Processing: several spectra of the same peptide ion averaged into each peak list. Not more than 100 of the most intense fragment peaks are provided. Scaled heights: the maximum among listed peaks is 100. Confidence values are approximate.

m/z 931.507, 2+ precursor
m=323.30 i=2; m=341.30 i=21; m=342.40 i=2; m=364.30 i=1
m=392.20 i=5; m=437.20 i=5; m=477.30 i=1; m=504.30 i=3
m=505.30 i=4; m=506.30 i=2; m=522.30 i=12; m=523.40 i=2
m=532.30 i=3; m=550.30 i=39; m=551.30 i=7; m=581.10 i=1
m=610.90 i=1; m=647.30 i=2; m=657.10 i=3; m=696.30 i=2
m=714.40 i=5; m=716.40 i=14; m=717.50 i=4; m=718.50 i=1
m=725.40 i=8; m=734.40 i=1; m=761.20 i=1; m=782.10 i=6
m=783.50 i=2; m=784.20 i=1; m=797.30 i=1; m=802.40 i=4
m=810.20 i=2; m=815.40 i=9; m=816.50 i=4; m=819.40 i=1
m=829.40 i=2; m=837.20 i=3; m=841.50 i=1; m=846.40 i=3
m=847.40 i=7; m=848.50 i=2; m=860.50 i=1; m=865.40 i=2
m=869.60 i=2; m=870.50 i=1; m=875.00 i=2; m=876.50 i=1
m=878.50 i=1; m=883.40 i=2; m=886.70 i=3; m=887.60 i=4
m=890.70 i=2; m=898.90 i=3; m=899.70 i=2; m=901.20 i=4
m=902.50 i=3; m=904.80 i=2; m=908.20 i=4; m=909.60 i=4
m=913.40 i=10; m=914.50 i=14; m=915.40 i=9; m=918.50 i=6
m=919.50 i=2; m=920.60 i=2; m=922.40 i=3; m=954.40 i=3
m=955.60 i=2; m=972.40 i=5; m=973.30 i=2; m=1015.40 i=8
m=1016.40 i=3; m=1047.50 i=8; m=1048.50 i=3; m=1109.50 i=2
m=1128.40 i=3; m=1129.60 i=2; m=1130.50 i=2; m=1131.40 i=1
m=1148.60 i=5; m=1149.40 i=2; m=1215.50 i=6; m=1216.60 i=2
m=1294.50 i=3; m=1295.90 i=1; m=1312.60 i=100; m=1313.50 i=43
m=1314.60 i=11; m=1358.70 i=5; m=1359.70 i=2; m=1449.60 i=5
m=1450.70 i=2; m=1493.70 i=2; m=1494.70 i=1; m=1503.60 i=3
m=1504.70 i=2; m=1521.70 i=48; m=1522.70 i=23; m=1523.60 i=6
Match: IGELHPSLAETPLYPPK
Estimated probability: 0.99
Theoretical neutral mass: 1860.9985 Da; Protein match: Leucine-rich repeat-containing protein 7 (Lrrc7, P70587)
Peaks accounted for:
mz,ion
341.30,y3
504.30,y4
714.40,y6
815.40,y7
1015.40,y9
1215.50,y11
1312.60,y12
1449.60,y13
725.40,y13^2
846.40,y15^2
875.00,y16^2
550.30,b5
847.40,b8
918.50,b9
1047.50,b10
1148.60,b11
1358.70,b13
1521.70,b14
532.30,b5-H2O
716.40,b7-H2O
829.40,b8-H2O
1130.50,b11-H2O
1503.60,b14-H2O
522.30,a5
551.30,b5 M+1
717.50,b7-H2O M+1
816.50,y7 M+1
848.50,b8 M+1
919.50,b9 M+1
1016.40,y9 M+1
1048.50,b10 M+1
1131.40,b11-H2O M+1
1149.40,b11 M+1
1216.60,y11 M+1
1313.50,y12 M+1
1359.70,b13 M+1
1450.70,y13 M+1
1504.70,b14-H2O M+1
1522.70,b14 M+1

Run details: The origin of the sample is Rattus norvegicus. Fragmentation: CID. Low-resolution MS/MS; allow 0.5 m/z on fragment masses.